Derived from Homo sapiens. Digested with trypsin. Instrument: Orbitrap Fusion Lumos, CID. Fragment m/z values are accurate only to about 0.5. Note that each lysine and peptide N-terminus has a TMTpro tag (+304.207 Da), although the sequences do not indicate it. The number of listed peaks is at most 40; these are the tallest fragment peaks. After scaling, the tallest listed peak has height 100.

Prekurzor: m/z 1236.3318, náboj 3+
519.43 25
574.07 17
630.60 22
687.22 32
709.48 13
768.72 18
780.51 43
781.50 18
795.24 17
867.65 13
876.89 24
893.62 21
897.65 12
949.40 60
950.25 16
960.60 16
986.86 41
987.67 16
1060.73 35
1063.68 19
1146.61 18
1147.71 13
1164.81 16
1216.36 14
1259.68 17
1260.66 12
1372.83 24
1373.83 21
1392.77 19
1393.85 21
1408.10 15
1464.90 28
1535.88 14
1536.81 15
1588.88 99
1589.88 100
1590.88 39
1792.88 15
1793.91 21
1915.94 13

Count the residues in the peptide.
Residue count: 28.

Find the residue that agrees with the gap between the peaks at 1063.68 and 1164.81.
The residue matching the gap of 101.13 is threonine (T), residue mass 101.05.

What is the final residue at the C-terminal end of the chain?
Lysine (K)

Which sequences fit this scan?
TIPGDTAWLLYDTYGFPVDLTGLIAEEK
Confidence: almost certain, 99%

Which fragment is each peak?
b_2 519.43, b_9++ or y_9-H2O++ 630.60, b_10++ 687.22, y_3 709.48, y_4 780.51, y_4 iso1 781.50, y_12++ 795.24, y_5 893.62, b_14-H2O++ 949.40, b_7 960.60, b_15++ 986.86, y_7 1063.68, b_8 1146.61, y_8 1164.81, b_9 1259.68, b_9 iso1 1260.66, b_10 1372.83, b_10 iso1 1373.83, y_10 1392.77, b_23++ 1408.10, b_11 1535.88, b_11 iso1 1536.81, y_12 1588.88, y_12 iso1 1589.88

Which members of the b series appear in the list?
b2, b7, b8, b9, b10, b11, b15 and b23.

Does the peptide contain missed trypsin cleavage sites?
The peptide contains none.

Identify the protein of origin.
Alanine--tRNA ligase, cytoplasmic (AARS1, P49588), residues 405 to 432.